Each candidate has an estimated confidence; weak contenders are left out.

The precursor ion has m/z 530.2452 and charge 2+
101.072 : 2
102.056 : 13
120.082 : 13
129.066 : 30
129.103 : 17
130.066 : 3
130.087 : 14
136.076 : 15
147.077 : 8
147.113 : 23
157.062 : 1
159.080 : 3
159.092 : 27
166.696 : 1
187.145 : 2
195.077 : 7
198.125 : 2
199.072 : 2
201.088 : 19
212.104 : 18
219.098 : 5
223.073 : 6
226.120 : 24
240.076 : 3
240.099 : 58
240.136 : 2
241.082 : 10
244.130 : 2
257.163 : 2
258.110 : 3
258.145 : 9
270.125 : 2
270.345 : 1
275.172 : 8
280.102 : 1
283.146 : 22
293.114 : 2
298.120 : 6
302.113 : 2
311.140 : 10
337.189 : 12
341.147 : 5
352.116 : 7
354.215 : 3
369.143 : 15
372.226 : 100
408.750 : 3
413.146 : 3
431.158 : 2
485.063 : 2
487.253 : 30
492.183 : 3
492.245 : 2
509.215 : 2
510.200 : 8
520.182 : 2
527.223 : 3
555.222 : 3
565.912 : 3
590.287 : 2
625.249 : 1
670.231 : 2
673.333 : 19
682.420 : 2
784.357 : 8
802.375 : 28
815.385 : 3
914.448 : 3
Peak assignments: imm. Q 101.072, a1 102.056, y1-H2O 129.103, y1-NH3 130.087, y1 147.113, imm. W 159.092, internal PQ-CO 198.125, internal PQ 226.120, b2-H2O 240.099, b2-NH3 241.082, y4(2+) 244.130, y2-H2O 257.163, b2 258.110, y2-NH3 258.145, y2 275.172, internal WD 302.113, internal DPQ 341.147, y3-H2O 354.215, b3-H2O 369.143, y3 372.226, internal EWD-H2O 413.146, internal EWD 431.158, y4 487.253, b4-H2O 555.222, y5 673.333, y6 802.375
Peptide call: EQEWDPQK (confident)
Elemental formula: C46H66N12O17; Theoretical neutral mass: 1058.4669 Da; Precursor error: +8.4 ppm; Explained intensity: 63%; Cleavages seen: 6 of 7; Protein match: Calpain-6 (CAPN6, Q9Y6Q1); Location: 106-113; Organism: Homo sapiens; Measured neutral mass: 1058.476 Da

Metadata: The sample was taken from Homo sapiens. Experimental condition: material: colorectal tissue, microdissected cells (FFPE); clinical group: adenoma. Proteolytic enzyme: trypsin. Fragmentation method: HCD.